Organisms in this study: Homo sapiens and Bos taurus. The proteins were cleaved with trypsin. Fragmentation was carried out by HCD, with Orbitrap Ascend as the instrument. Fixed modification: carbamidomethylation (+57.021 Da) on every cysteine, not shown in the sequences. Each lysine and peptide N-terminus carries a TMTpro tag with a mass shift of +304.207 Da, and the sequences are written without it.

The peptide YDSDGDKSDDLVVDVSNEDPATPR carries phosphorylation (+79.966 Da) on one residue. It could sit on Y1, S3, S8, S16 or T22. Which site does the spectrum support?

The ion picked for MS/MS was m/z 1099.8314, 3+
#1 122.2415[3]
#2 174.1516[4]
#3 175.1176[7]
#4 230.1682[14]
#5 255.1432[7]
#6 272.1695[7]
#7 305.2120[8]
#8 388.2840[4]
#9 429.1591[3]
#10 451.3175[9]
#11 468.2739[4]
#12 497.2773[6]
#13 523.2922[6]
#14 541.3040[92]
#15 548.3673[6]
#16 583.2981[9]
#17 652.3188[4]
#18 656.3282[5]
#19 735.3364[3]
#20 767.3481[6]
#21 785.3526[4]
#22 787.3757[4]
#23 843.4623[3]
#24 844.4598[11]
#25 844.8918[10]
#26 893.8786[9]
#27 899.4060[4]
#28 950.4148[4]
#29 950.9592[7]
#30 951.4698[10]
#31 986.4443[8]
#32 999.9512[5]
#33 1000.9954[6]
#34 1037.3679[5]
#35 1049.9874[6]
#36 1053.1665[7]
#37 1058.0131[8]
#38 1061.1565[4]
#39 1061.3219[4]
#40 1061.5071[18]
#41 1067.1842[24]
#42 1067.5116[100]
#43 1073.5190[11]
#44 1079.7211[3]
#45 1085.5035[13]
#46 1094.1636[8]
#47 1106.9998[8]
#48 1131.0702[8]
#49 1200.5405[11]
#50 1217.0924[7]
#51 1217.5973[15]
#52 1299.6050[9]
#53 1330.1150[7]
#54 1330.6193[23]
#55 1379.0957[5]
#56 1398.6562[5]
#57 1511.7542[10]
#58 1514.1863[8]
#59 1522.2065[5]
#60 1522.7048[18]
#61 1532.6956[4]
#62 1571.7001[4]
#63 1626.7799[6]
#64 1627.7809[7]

It is on S3, making the peptide YDS[Phospho]DGDKSDDLVVDVSNEDPATPR. The modification must be on S3, not on Y1, to fit b1 at 468.2739 and b2 at 583.2981. The modification must be on S3, not on S8, to fit b6 at 1037.3679, y18²⁺ at 1131.0702 and y20²⁺ at 1217.0924. The modification must be on S3, not on S16, to fit y10 at 1085.5035, y11 at 1200.5405 and y14 at 1511.7542.

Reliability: very strong
Assigned peaks: 541.30 y5, 1067.18 precursor-H3PO4³⁺, 1217.60 y20²⁺ iso1, 1085.50 y10, 1200.54 y11, 1511.75 y14, 844.89 b10-H3PO4²⁺, 893.88 b10²⁺, 1299.61 y12, 583.30 b2, 1107.00 b14²⁺, 305.21 intact tag, 986.44 y9, 1094.16 precursor-NH3³⁺, 1131.07 y18²⁺, 1058.01 b14-H3PO4²⁺, 1627.78 y15 iso1, 255.14 y2-NH3, 272.17 y2, 950.96 b12-H3PO4²⁺, 1330.12 b19-H3PO4²⁺, 175.12 y1, 1217.09 y20²⁺, 523.29 y5-H2O, 767.35 b4-H3PO4, 1626.78 y15, 1037.37 b6, 1379.10 b19²⁺, 999.95 b12²⁺, 656.33 y6, 950.41 b11²⁺, 787.38 b9-H3PO4²⁺, 468.27 b1, 652.32 b3-H3PO4, 899.41 y8, 735.34 b7²⁺